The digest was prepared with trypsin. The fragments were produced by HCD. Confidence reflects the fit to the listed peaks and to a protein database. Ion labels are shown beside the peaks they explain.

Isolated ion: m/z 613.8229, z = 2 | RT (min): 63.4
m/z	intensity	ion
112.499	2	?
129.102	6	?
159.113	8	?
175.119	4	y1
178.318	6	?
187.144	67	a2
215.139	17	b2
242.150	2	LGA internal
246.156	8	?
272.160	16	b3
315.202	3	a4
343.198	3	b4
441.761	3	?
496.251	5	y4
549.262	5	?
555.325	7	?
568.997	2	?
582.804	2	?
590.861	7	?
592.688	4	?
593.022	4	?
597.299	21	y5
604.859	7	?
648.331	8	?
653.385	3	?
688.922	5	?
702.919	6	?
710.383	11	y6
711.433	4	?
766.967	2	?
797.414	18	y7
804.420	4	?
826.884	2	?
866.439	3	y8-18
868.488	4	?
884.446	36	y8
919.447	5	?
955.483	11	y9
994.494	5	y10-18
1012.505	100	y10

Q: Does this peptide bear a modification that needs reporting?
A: None to report.

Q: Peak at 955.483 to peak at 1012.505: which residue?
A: The distance between the peaks is 57.022, which fits the residue mass of glycine (G), 57.021.

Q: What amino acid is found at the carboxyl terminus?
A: Arginine, R.

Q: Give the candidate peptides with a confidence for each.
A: TLGASSITSSFR (prob. 99%)

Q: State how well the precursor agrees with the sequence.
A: Calculation gives m/z 613.8224, hence an error of +0.8 ppm.

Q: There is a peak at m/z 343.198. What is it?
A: Identity of m/z 343.198: b4 - the first 4 residues (TLGA), charge 1+.